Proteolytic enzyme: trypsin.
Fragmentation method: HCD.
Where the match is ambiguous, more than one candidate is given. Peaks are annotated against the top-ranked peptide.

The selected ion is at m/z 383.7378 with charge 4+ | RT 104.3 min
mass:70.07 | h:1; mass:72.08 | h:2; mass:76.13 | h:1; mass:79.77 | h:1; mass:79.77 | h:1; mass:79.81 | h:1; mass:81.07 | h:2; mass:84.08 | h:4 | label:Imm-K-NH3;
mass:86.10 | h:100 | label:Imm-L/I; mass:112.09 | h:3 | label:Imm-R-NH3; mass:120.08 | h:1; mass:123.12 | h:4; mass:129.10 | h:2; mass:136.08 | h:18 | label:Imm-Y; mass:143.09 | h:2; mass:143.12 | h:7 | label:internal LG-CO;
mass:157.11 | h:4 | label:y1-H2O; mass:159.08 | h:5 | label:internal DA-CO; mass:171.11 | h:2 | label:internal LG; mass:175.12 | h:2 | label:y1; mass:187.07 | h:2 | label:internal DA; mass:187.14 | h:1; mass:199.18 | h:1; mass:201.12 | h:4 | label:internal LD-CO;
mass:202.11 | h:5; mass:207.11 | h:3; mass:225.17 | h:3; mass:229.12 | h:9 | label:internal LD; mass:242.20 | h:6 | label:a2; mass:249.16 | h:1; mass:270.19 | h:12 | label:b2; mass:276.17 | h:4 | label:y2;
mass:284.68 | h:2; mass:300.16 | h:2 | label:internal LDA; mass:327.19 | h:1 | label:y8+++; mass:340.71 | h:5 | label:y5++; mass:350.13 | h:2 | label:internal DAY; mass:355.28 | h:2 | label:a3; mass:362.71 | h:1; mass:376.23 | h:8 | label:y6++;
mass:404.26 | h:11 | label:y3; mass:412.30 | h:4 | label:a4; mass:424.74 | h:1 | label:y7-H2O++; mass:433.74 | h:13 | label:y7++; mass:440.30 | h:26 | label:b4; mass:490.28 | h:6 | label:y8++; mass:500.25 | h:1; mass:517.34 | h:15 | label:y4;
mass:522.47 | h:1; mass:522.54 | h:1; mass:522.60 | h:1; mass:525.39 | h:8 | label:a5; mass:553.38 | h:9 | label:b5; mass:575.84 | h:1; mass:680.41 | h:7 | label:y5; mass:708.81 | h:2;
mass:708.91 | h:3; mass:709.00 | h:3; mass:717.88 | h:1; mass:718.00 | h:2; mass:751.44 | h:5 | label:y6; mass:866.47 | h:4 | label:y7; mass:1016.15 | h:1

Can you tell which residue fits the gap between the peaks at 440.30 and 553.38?
They sit 113.08 apart, and that matches leucine or isoleucine (L/I) (residue mass 113.08).

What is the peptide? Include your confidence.
RILGLLDAYLKTR - firm, 99%